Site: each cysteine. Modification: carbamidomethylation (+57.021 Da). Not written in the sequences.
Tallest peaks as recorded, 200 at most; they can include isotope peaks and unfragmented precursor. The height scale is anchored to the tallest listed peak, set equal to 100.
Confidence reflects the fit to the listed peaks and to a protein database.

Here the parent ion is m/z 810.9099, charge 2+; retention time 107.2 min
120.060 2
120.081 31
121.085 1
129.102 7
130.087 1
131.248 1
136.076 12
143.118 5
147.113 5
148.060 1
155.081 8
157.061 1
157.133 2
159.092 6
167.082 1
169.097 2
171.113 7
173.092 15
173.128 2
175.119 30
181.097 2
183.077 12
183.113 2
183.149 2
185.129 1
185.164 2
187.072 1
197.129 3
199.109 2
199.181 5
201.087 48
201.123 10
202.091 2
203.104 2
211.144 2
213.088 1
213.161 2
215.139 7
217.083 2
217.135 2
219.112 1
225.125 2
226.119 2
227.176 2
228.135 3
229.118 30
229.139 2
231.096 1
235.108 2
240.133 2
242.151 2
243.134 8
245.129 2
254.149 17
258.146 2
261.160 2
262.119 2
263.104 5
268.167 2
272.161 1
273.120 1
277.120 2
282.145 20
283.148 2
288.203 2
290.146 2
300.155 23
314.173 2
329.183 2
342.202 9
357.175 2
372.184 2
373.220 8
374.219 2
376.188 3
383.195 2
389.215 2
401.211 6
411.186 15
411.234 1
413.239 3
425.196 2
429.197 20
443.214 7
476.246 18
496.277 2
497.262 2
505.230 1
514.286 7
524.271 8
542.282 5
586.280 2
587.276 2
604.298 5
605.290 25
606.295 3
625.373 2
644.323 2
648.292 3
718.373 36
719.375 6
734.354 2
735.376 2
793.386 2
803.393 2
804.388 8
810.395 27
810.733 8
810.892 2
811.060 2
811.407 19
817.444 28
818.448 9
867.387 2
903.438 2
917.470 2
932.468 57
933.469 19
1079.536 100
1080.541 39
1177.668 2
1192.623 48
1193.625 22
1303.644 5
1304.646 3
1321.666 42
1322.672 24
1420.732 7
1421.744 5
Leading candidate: EAVELFDVIESVDR
Match confidence: 99%
Molecular formula: C71H113N17O26 | Matched intensity: 77% | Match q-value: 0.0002 | Source protein: Pyridoxal phosphate homeostasis protein (EHO51_02520, A0A3G8M147) | Measured neutral mass: 1619.805 Da | Residues the ladder does not order: E1-A2
Ions assigned:
120.081: immonium F
121.085: immonium F 13C
143.118: int AV-CO
171.113: int AV
173.092: a2
175.119: y1
183.077: b2-H2O
185.164: int VI-CO
201.087: b2
201.123: int VE-CO
202.091: b2 13C
213.161: int VI
215.139: int EL-CO
217.083: int ES
225.125: int EL-H2O
229.118: int VE
235.108: int FD-CO
243.134: int EL
261.160: int LF
263.104: int FD
272.161: a3
273.120: y2-NH3
282.145: b3-H2O
283.148: b3-H2O 13C
290.146: y2
300.155: b3
342.202: int VEL
372.184: y3-NH3
376.188: int LFD
389.215: y3
411.186: b4-H2O
413.239: int AVEL
429.197: b4
476.246: y4
505.230: int ELFD
514.286: a5
524.271: b5-H2O
542.282: b5
587.276: y5-H2O
605.290: y5
606.295: y5 13C
718.373: y6
719.375: y6 13C
817.444: y7
818.448: y7 13C
903.438: b8
932.468: y8
933.469: y8 13C
1079.536: y9
1080.541: y9 13C
1192.623: y10
1193.625: y10 13C
1303.644: y11-H2O
1304.646: y11-H2O 13C
1321.666: y11
1322.672: y11 13C
1420.732: y12
1421.744: y12 13C

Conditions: The biological source of the sample is Methylocystis hydrogenophila. Proteins were subjected to digestion with trypsin. The instrument in this experiment was Q Exactive.